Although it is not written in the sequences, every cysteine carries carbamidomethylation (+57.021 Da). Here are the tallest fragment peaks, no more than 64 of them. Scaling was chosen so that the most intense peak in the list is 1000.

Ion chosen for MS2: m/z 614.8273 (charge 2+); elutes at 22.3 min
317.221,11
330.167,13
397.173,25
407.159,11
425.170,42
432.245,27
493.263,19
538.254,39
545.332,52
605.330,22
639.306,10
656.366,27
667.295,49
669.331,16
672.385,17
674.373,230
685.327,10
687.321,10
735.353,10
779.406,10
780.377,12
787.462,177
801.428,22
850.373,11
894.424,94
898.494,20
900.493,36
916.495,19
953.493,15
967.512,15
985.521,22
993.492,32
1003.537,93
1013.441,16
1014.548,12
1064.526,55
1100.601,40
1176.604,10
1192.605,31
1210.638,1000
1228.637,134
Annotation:
ion	m/z
y3 +VAK	317.221
y4 +D	432.245
y5 +L	545.332
y6 +E	674.373
y7 +L	787.462
y8 +Q[Deamidated]	916.495
y9 +S	1003.537
y10 +P	1100.601
y6-H2O	656.366
y8-H2O	898.494
y9-H2O	985.521
y9-H2O 2+	493.263
b4-NH3	425.170
b5-NH3	538.254
b6-NH3	667.295
b7-H2O	779.406
b7-NH3	780.377
b8-H2O	894.424
b9-H2O	993.492
b10-H2O	1064.526
internal-SQ[Deamidated]L	330.167
Likeliest peptide: QPSQ[Deamidated]LELDVAK - 99%
Modifications: deamidation on Q4 | Calculated mass: 1227.6347 Da | Mass error: +4.4 ppm | Intensity explained: 43% | Bond coverage: 8 of 10 | Neutral mass: 1227.640 Da | Order not shown by the fragments: V9-K11

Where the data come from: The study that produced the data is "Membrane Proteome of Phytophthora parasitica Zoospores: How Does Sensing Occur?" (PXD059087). Sampled organism(s): Phytophthora nicotianae. The sample: material: zoospore flagella membrane fraction; time: zoospore stage; medium: V8 liquid medium, then 2% water agar for 7 days, zoospores released in water; extract: membrane-enriched (Mem-PER), SDS-PAGE gel band in-gel tryptic digest. Enzymatic digestion was performed using trypsin. Spectra were acquired on timsTOF Pro.